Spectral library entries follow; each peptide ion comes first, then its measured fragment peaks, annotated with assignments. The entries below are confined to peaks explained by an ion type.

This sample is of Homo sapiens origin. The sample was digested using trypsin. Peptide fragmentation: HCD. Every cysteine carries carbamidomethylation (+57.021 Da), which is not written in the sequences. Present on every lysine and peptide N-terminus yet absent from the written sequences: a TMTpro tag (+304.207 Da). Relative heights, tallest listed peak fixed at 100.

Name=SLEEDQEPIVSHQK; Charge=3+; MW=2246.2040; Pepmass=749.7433
# Mass	I(rel) %	assignment
1135.544	100	b_7
579.380	71	y_2
878.444	67	b_5
803.471	64	y_4
634.374	61	b_3
451.322	58	y_1
763.417	45	b_4
110.071	44	imm. H
1006.502	40	b_6
716.439	38	y_3
183.149	37	PI-CO internal
505.332	30	b_2
1112.675	28	y_7
902.539	27	y_5
358.724	24	y_3^2+
211.144	24	PI internal
225.098	21	SH internal
562.354	21	y_2-NH3
556.842	20	y_7^2+
392.249	18	b_1
1107.550	15	a_7
402.240	15	y_4^2+
244.093	14	DQ internal
305.216	11	tag ion
1345.682	11	b_9
451.774	10	y_5^2+
373.135	9	EDQ internal
561.369	9	y_2-H2O
245.077	8	ED internal
978.509	8	a_6
310.212	7	PIV internal
227.066	7	ED-H2O internal
258.108	7	QE internal
1117.534	7	b_7-H2O
197.103	7	SH-CO internal
353.157	6	SHQ internal
1232.598	6	b_8
266.124	6	HQ internal
1015.624	6	y_6
785.460	6	y_4-H2O
860.432	5	b_5-H2O
1444.751	5	b_10
735.421	5	a_4
662.361	5	PIVSHQ internal
745.409	5	b_4-H2O
786.452	4	y_4-NH3
355.125	4	EDQ-H2O internal
Estimated confidence: 0.99